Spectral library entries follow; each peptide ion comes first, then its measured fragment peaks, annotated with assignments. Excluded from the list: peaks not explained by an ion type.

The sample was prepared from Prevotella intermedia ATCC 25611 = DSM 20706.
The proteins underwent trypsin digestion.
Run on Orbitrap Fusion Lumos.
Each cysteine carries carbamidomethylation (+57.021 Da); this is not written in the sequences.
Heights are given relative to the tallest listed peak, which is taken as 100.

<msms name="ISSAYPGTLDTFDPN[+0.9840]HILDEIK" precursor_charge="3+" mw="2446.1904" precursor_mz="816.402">
<mz>110.071 120.080 129.102 136.075 147.112 155.081 159.076 173.128 183.113 201.123 228.098 235.107 238.118 245.076 246.108 256.129 260.197 270.145 288.154 341.181 359.193 369.214 389.241 409.172 484.240 540.289 617.350 691.338 867.493 954.468 963.478 1045.006 1079.573 1194.599 1341.668 1342.680 1442.714 1557.739</mz>
<rel>9 19 15 69 12 6 10 19 17 30 31 8 14 13 21 29 17 40 9 19 17 12 11 31 29 10 25 14 16 18 100 17 99 32 13 14 24 22</rel>
<annotation>"immonium H" "immonium F" "y1-H2O" "immonium Y" "y1" "internal PG" "internal SA" "a2" "b2-H2O" "b2" "internal SSA-H2O" "internal AY" "internal PGT-H2O" "internal DE" "internal SSA" "internal PGT" "y2" "b3-H2O" "b3" "b4-H2O" "b4" "internal PGTL" "y3" "internal SSAY" "internal PGTLD" "y9++" "y5" "internal PN[+0.9840]HILD" "y7" "y17-H2O++" "y17++" "y18++" "y9" "y10" "y11" "y11 M+1" "y12" "y13"</annotation>
</msms>
Probability correct: 98%

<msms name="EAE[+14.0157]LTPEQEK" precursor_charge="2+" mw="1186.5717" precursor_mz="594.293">
<mz>86.096 102.055 129.102 130.086 147.113 173.092 183.076 187.107 187.144 197.128 199.107 201.087 215.103 215.139 227.102 229.155 239.139 240.098 257.150 258.109 258.145 276.155 315.658 326.135 328.187 340.187 344.145 355.161 358.197 366.182 386.203 387.187 404.214 413.719 429.235 439.219 456.209 484.204 485.248 515.246 533.256 540.266 558.276 612.299 630.309 713.347 731.357 826.430 844.440 969.487 987.498</mz>
<rel>6 3 3 1 3 13 7 2 2 3 2 13 4 7 3 5 3 1 3 2 2 3 6 48 1 6 24 9 3 1 6 6 8 1 2 5 4 9 3 2 6 12 1 3 100 4 57 4 22 1 8</rel>
<annotation>"immonium L/I" "a1" "y1-H2O" "y1-NH3" "y1" "a2" "b2-H2O" "internal AE[+14.0157]-CO" "internal LT-CO" "internal LT-H2O" "internal TP" "b2" "internal AE[+14.0157]" "internal LT" "internal PE" "internal E[+14.0157]L-CO" "internal E[+14.0157]L-H2O" "internal EQ-H2O" "internal E[+14.0157]L" "internal EQ" "y2-H2O" "y2" "y5++" "b3-H2O" "internal AE[+14.0157]L" "internal E[+14.0157]LT-H2O" "b3" "internal PEQ" "internal E[+14.0157]LT" "y6++" "y3-H2O" "y3-NH3" "y3" "y7-H2O++" "internal AE[+14.0157]LT" "b4-H2O" "internal TPEQ" "internal PEQE" "y8-H2O++" "y4-H2O" "y4" "b5-H2O" "b5" "y5-H2O" "y5" "y6-H2O" "y6" "y7-H2O" "y7" "y8-H2O" "y8"</annotation>
</msms>
Probability correct: 90%

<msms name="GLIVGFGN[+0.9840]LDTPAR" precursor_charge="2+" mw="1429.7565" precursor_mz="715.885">
<mz>120.081 143.117 171.113 175.119 284.197 326.183 343.208 444.256 672.368 787.398 844.417 991.482 1048.505 1049.508 1147.574 1148.581</mz>
<rel>21 9 23 16 60 11 11 52 26 20 54 35 91 100 29 33</rel>
<annotation>"immonium F" "a2" "b2" "y1" "b3" "y3-NH3" "y3" "y4" "y6" "y7" "y8" "y9" "y10" "y10 M+1" "y11" "y11 M+1"</annotation>
</msms>
Probability correct: 99%

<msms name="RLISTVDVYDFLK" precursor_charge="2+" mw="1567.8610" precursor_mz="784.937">
<mz>120.080 129.102 130.086 136.075 147.112 187.107 215.102 233.165 235.107 242.185 260.197 261.159 263.103 270.193 279.097 355.282 378.165 383.276 393.229 407.265 426.166 442.763 493.195 522.292 524.297 571.355 581.809 642.429 670.424 685.355 768.423 775.932 776.428 867.493 884.518 899.450 1019.585 1047.582 1145.583 1162.608 1186.596 1281.686 1292.659 1299.679 1309.676 1394.764 1412.765 1422.760</mz>
<rel>31 12 14 11 27 1 2 3 1 3 20 1 3 1 8 1 4 4 3 21 2 9 3 9 2 4 3 2 7 5 4 5 11 2 31 3 5 11 6 100 2 3 3 2 40 14 2 20</rel>
<annotation>"immonium F" "y1-H2O" "y1-NH3" "immonium Y" "y1" "internal VD-CO" "internal VD" "internal FL-CO" "internal DF-CO" "y2-H2O" "y2" "internal FL" "internal DF" "b2" "internal YD" "a3" "internal DVY" "b3" "b7++" "y3" "internal YDF" "b8++" "internal DVYD" "y4" "b9++" "b5" "b10++" "a6" "b6" "y5" "b7-NH3" "p-H2O++" "p-NH3++" "b8-NH3" "b8" "y7" "a9" "b9" "b10-NH3" "b10" "y10" "a11" "b11-NH3" "y11" "b11" "y12-H2O" "y12" "b12"</annotation>
</msms>
Probability correct: 99%

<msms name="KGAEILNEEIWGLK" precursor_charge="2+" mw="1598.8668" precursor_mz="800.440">
<mz>101.107 102.055 129.066 129.102 130.086 147.113 159.091 169.097 186.123 201.087 228.134 239.151 240.134 242.186 244.094 244.108 257.161 258.108 260.197 317.218 357.192 358.207 368.193 369.176 371.192 373.135 386.203 471.293 481.276 482.262 486.220 486.269 492.753 499.288 503.297 584.376 612.371 616.381 670.846 671.347 709.388 726.410 745.424 791.433 791.930 855.458 874.467 966.487 967.481 971.483 984.499 988.508 1069.585 1084.570 1097.582 1101.592 1214.674 1283.660 1325.705 1340.682 1343.712 1414.755 1415.757 1425.769 1453.760 1454.764 1471.776 1472.778</mz>
<rel>9 6 5 82 25 60 38 6 9 5 4 6 8 6 4 13 16 18 28 78 9 10 18 7 17 11 32 45 13 4 14 4 4 41 100 11 24 29 8 11 4 8 22 12 27 20 21 4 8 5 49 65 12 4 59 86 41 15 4 31 19 14 16 5 15 18 37 40</rel>
<annotation>"a1" "immonium E" "internal GA" "y1-H2O" "y1-NH3" "y1" "immonium W" "b2-NH3" "b2" "internal AE" "internal LN" "b3-H2O" "b3-NH3" "y2-H2O" "internal NE" "internal WG" "b3" "internal GAE" "y2" "y3" "internal IWG" "a4" "b4-H2O" "b4-NH3" "internal GAEI" "internal NEE" "b4" "a5" "b5-H2O" "b5-NH3" "internal LNEE" "y4-NH3" "b9++" "b5" "y4" "a6" "b6" "y5" "b12++" "b12++ M+1" "b7-NH3" "b7" "y6" "p-H2O++" "p-NH3++" "b8" "y7" "b9-H2O" "b9-NH3" "y8-NH3" "b9" "y8" "a10" "y9-NH3" "b10" "y9" "y10" "b11" "y11-H2O" "b12" "y11" "y12" "y12 M+1" "a13" "b13" "b13 M+1" "y13" "y13 M+1"</annotation>
</msms>
Probability correct: 99%